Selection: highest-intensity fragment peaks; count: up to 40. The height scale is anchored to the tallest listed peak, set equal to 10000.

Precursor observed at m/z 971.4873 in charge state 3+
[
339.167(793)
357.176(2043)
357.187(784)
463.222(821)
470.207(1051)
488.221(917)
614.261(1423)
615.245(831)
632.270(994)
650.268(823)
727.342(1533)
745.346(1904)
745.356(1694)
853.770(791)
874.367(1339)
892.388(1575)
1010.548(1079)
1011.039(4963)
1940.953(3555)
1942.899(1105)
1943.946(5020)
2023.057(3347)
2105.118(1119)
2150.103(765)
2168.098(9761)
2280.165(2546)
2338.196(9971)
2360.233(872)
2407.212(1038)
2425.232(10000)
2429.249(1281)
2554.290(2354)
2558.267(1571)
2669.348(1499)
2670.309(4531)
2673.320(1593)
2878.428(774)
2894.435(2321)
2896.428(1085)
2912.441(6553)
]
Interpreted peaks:
1011.039: y18++
2168.098: y19 +M[Oxidation]
2338.196: y21 +GI
2425.232: y22 +S
2670.309: y24 +NM
357.176: b3 +EIN
488.221: b4 +M
632.270: b6 +SG
745.356: b7 +I
892.388: b8 +M[Oxidation]
2150.103: y19-H2O
2407.212: y22-H2O
339.167: b3-H2O
470.207: b4-H2O
614.261: b6-H2O
615.245: b6-NH3
727.342: b7-H2O
2912.441: precursor
Candidates:
#1 EINMSGIM[Oxidation]PGNYIISVETQ[Deamidated]TQTVNKK	25%
#2 EINMSGIM[Oxidation]PGNYIISVETQTQ[Deamidated]TVNKK	20%
#3 EINMSGIM[Oxidation]PGN[Deamidated]YIISVETQTQTVNKK	20%
#4 EINMSGIM[Oxidation]PGNYIISVETQTQTVN[Deamidated]KK	20%
#5 another sequence or form	15%
Too few site-determining ions to place the modification firmly.
Organism: Chryseobacterium nematophagum | Precursor neutral mass: 2911.440 Da

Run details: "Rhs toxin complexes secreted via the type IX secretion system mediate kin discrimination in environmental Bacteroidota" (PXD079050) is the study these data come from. Species of origin: Chryseobacterium nematophagum. Sample conditions: material: culture supernatant (secreted proteins); genotype: wild type; time: overnight culture; extract: TCA precipitation. The sample was digested using trypsin. Tandem mass spectra were obtained on timsTOF HT.